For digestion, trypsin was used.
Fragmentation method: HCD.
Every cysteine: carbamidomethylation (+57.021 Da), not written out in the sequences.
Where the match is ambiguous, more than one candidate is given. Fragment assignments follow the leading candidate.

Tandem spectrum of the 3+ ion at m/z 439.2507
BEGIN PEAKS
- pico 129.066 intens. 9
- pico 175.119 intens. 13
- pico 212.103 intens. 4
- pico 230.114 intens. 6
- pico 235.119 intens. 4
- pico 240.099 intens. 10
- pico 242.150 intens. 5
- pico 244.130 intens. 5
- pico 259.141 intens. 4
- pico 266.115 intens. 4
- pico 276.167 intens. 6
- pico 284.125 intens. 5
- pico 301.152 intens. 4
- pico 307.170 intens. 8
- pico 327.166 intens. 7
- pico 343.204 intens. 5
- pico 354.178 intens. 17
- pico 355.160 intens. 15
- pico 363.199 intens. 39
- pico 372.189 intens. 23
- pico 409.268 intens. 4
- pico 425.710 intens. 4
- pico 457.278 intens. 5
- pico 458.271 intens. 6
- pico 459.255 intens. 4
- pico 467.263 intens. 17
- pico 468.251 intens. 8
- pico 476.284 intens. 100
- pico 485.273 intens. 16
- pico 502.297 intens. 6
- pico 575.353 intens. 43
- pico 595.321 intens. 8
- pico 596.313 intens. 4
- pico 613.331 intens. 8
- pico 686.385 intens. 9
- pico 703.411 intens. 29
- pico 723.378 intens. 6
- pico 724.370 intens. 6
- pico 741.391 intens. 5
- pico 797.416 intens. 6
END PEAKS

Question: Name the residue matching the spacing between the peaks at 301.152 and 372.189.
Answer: With a residue mass of 71.037, alanine (A) matches the gap of 71.037.

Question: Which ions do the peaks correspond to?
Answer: y1 +R (175.119), y2 +T (276.167), y3 +S (363.199), y4 +L (476.284), y5 +V (575.353), y6 +Q (703.411), b2 +QT (230.114), b3 +A (301.152), b4 +A (372.189), b5 +L (485.273), b6 +Q (613.331), b7 +Q (741.391), y2-NH3 (259.141), y4-H2O (458.271), y4-NH3 (459.255), y6-NH3 (686.385), y6-H2O^2+ (343.204), b2-H2O (212.103), b3-NH3 (284.125), b4-H2O (354.178), b4-NH3 (355.160), b5-H2O (467.263), b5-NH3 (468.251), b6-H2O (595.321), b7-H2O (723.378), b7-NH3 (724.370), a5 (457.278), LQ internal (242.150), TAA internal (244.130)

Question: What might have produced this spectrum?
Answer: QTAALQQVLSTR, probability 0.99

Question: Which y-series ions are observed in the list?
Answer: y1, y2, y3, y4, y5 and y6.